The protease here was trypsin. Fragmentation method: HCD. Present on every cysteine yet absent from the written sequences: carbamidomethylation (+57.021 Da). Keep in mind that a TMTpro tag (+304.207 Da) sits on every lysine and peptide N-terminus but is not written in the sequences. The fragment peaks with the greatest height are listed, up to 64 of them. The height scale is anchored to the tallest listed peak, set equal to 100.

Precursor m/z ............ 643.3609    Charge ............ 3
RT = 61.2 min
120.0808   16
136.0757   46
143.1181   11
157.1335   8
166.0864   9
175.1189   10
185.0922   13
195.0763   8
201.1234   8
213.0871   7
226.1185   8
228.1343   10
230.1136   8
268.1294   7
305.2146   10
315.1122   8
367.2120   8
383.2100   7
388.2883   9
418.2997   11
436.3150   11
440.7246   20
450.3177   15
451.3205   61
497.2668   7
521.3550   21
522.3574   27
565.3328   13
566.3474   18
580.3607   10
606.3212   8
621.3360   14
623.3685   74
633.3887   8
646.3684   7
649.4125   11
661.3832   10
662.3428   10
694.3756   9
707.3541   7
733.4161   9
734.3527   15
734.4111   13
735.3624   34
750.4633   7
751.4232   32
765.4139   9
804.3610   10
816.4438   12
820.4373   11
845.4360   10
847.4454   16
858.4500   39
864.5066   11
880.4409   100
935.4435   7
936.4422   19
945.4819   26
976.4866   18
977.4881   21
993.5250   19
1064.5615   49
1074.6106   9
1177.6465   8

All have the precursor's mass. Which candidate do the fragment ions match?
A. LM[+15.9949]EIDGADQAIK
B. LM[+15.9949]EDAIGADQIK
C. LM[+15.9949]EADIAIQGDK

LM[+15.9949]EADIAIQGDK, choice C.

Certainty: 99%
Peak annotations: b5 = 880.4409 | y3 = 623.3685 | y1 = 451.3205 | b7 = 1064.5615 | y4 = 751.4232 | b6 = 993.5250 | y2 = 566.3474 | b2 = 565.3328 | b5-CH4SO = 816.4438 | y5 = 864.5066 | b1 = 418.2997 | cleaved tag = 305.2146 | y4-H2O = 733.4161 | b3 = 694.3756 | b4 = 765.4139 | y4-H2O++ = 367.2120 | b8 = 1177.6465